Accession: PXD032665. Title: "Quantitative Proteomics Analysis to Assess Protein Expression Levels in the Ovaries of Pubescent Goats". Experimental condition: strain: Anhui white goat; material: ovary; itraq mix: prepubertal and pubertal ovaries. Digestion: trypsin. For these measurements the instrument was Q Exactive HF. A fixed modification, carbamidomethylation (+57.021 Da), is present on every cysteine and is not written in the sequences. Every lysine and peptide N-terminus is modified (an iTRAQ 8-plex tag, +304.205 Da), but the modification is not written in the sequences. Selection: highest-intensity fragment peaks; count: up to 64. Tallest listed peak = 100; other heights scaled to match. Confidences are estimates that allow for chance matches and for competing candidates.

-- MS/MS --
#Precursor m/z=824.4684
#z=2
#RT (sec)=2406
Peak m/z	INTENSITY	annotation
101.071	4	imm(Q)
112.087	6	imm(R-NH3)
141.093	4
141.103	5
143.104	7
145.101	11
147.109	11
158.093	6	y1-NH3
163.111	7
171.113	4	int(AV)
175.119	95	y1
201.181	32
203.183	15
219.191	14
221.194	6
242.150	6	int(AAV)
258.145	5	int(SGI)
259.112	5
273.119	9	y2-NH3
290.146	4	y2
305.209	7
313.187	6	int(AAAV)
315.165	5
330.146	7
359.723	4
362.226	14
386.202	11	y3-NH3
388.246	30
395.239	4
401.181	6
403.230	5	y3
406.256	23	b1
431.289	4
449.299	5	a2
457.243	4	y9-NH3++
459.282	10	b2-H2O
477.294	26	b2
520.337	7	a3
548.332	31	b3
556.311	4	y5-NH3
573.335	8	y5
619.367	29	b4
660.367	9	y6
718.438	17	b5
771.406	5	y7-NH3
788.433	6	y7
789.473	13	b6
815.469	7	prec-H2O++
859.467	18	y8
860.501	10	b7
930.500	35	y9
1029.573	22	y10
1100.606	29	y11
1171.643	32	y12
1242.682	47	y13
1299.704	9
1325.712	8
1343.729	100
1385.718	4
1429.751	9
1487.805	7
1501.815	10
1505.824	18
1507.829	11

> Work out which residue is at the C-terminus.
R = arginine.

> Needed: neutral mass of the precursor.
That works out to 1646.922 Da: (m/z − 1.00728) × 2.

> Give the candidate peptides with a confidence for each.
TAAAVAAQSGILDR
Reliability: very high

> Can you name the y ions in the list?
y1, y2, y3, y5, y6, y7, y8, y9, y10, y11, y12 and y13.

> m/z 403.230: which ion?
Peak at m/z 403.230, assigned y3: the last 3 residues (LDR), charge 1+.

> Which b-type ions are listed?
b1, b2, b3, b4, b5, b6 and b7.